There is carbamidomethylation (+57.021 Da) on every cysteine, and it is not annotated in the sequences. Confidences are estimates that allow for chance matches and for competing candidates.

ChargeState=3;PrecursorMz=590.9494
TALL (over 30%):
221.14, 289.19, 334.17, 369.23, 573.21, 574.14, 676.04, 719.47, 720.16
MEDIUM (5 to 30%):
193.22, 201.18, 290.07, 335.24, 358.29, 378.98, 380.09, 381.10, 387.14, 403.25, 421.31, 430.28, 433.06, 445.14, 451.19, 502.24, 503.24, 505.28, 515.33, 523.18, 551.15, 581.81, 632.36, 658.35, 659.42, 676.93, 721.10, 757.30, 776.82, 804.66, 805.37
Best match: YGISSM(+31.99)IQSQEKPDR
Posterior probability: 90%
Modified residues: dioxidation on M6; Chemical formula: C73H119N21O28S; Cleavages seen: 9 of 14; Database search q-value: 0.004; Taxon: Homo sapiens; Stretches of unproven order: I7-Q8, S9-E11, P13-R15
What each peak is:
193.22 → a2
221.14 → b2
334.17 → b3
387.14 → y3
403.25 → b4-H2O
421.31 → b4
430.28 → y7++
451.19 → y11+++
515.33 → y4
551.15 → y9++
632.36 → y10++
676.04 → y11++
719.47 → y12++
804.66 → y14++

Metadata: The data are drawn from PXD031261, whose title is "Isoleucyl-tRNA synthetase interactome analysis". The specimen is from Homo sapiens. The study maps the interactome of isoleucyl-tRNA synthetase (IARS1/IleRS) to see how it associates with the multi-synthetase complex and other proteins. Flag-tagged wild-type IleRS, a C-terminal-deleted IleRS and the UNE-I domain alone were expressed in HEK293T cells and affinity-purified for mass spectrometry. Conditions of this sample: strain: HEK293T; material: cells; extract: anti-Flag affinity purification eluate, in-gel tryptic digest. Proteins were cut into peptides with trypsin. Acquired on Orbitrap Fusion Lumos with CID. Low-resolution MS/MS; allow 0.5 m/z on fragment masses.